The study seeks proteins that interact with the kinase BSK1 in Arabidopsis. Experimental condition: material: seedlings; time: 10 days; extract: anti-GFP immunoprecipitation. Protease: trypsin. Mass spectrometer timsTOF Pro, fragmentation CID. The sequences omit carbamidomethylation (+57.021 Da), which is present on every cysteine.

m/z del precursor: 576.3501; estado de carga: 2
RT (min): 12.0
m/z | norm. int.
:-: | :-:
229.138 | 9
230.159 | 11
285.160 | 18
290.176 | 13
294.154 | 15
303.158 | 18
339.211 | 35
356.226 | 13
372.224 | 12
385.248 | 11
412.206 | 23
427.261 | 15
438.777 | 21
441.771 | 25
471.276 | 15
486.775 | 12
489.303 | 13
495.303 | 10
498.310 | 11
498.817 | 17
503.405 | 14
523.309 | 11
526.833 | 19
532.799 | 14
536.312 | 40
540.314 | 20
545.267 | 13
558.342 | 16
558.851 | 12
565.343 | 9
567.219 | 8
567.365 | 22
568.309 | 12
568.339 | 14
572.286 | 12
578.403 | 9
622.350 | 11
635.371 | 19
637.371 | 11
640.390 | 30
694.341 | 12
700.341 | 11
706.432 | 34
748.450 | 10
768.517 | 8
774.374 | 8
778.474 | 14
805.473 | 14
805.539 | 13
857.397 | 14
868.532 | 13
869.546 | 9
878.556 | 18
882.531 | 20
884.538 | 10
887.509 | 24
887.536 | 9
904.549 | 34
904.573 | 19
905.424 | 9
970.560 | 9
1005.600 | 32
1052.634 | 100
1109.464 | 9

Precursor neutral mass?
The expression (m/z − 1.00728) × 2 evaluates to 1150.686 Da.

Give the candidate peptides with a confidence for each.
VGLNKGHVVTK
Reliability: almost certain, 99%

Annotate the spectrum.
y10 at 1052.634 | b9 at 904.549 | b10 at 1005.600 | y6 at 640.390 | y8²⁺ at 441.771 | b9-NH3 at 887.509 | y8 at 882.531 | int. GLN at 285.160 | b8 at 805.473 | y9-H2O²⁺ at 489.303 | y9²⁺ at 498.310 | b5-NH3 at 495.303

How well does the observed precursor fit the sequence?
Calculation gives m/z 576.3484, hence an error of +3.0 ppm.

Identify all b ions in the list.
b8, b9 and b10.

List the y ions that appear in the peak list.
y6, y8, y9 and y10.